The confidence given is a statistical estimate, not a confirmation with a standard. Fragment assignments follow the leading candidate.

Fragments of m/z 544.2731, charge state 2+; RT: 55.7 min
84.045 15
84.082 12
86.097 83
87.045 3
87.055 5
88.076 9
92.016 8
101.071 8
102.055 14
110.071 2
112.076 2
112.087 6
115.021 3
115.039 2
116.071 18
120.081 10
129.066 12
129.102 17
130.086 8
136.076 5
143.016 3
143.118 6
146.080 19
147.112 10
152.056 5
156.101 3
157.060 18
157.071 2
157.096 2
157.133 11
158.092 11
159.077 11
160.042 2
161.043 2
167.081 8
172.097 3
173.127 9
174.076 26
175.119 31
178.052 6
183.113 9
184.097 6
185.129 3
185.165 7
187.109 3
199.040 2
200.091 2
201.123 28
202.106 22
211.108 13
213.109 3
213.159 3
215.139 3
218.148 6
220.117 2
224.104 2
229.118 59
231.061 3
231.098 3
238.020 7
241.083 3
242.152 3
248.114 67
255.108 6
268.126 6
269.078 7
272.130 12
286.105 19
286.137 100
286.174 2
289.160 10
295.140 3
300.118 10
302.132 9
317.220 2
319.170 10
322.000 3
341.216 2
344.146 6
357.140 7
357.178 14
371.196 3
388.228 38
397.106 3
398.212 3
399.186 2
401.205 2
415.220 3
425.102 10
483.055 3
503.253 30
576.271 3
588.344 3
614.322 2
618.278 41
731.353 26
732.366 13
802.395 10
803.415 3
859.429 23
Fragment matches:
* 286.14 = b3
* 86.10 = imm(L/I)
* 229.12 = b2
* 618.28 = y5
* 388.23 = y3
* 175.12 = y1
* 503.25 = y4
* 201.12 = a2
* 731.35 = y6
* 859.43 = y8
* 129.10 = internal VG-CO
* 357.18 = b4
* 102.06 = a1
* 211.11 = b2-H2O
* 272.13 = y2-NH3
* 129.07 = internal GA
* 158.09 = y1-NH3
* 157.13 = internal AI-CO
* 289.16 = y2
* 802.40 = y7
* 101.07 = internal GA-CO
* 112.09 = imm(R-NH3)
* 268.13 = b3-H2O
* 87.06 = imm(N)
* 185.13 = internal AI
* 231.06 = internal DD
* 371.20 = y3-NH3
* 157.10 = internal VG
* 341.22 = internal VGAI
Putative IDs:
#1 [Formyl]-TVGAIDDVNR | high
Measured neutral mass: 1086.532 Da

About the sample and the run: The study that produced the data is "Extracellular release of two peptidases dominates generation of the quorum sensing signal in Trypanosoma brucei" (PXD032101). The origin of the sample is Trypanosoma brucei. Sample details: material: culture supernatant (released proteins); medium: Creek's Minimal Medium without serum; time: stumpy form; extract: acetone-precipitated protein, in-gel trypsin digest. Proteins were proteolysed with trypsin. What were the spectra measured on? Q Exactive.